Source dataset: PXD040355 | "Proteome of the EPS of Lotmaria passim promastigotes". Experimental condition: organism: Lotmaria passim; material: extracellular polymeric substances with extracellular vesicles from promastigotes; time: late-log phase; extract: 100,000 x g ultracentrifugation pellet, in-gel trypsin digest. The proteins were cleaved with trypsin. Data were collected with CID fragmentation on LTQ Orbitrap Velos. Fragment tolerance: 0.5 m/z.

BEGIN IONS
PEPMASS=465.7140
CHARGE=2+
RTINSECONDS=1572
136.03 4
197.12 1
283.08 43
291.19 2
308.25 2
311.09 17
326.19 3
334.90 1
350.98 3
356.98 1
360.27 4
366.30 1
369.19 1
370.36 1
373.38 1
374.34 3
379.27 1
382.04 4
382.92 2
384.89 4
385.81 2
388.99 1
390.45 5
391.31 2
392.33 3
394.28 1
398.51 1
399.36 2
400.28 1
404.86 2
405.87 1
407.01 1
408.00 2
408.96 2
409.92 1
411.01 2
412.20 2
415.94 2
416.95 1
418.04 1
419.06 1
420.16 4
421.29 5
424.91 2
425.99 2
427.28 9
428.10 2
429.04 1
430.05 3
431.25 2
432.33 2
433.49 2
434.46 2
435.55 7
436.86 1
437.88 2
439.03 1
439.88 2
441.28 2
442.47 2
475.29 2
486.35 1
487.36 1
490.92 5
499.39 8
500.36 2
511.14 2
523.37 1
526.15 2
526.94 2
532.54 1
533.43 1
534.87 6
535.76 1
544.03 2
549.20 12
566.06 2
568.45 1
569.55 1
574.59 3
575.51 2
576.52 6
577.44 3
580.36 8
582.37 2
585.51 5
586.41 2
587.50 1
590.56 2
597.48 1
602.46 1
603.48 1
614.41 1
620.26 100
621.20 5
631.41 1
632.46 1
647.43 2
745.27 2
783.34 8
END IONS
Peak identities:
| m/z | ion |
|---|---|
| 136.03 | imm(Y) |
| 283.08 | a2 |
| 311.09 | b2 |
| 382.04 | b3 |
| 420.16 | y4 |
| 549.20 | y5 |
| 620.26 | y6 |
| 621.20 | y6 M+1 |
| 783.34 | y7 |
Call: FYAEEGSK (95%)
Modifications: none
Molecular formula: C42H59N9O15
Calculated monoisotopic mass: 929.4131 Da
Precursor error: +0.4 ppm
Intensity explained: 49%
Order not fixed by the main ion series: E5-K8